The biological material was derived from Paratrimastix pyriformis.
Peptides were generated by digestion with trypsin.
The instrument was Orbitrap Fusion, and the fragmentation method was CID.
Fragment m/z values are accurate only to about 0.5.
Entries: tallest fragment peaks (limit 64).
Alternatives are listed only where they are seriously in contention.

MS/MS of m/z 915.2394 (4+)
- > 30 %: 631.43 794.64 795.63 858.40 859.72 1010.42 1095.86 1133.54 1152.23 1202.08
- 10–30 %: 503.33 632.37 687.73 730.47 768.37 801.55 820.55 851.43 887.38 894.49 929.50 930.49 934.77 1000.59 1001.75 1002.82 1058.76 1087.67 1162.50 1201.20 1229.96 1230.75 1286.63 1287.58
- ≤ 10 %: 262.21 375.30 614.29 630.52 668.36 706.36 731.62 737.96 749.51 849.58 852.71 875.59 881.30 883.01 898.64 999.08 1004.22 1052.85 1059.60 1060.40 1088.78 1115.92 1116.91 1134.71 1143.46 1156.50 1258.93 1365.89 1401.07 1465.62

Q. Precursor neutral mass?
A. Take the m/z, subtract 1.00728, multiply what remains by 4, and you get 3656.928 Da.

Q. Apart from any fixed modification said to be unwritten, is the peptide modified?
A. Yes, report a TMT 6/10/11-plex tag on the N-terminus and a TMT 6/10/11-plex tag on K5.

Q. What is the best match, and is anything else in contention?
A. [TMT6plex]-SENVK[TMT6plex]DEITIEGNDIDAVGLSAAQVQQISR (99%)

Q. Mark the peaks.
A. y2 = 262.21, y3 = 375.30, y4 = 503.33, y5-NH3 = 614.29, y5 = 631.43, y5 isotope = 632.37, b8 2+ = 687.73, y6 = 730.47, y6 isotope = 731.62, b9 2+ = 737.96, b10 2+ = 794.64, y7 = 858.40, b12 2+ = 887.38, y8 = 929.50, y8 isotope = 930.49, y9 = 1000.59, b15 2+ = 1058.76, y10 = 1087.67, y10 isotope = 1088.78, b18 2+ = 1201.20, b19 2+ = 1229.96, b20 2+ = 1286.63

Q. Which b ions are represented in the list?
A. b8, b9, b10, b12, b15, b18, b19 and b20.

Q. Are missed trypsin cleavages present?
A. 1, namely after K5.

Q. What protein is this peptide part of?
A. 60S ribosomal protein L9 (PAPYR_7380, A0ABQ8UD58), residues 134 to 163.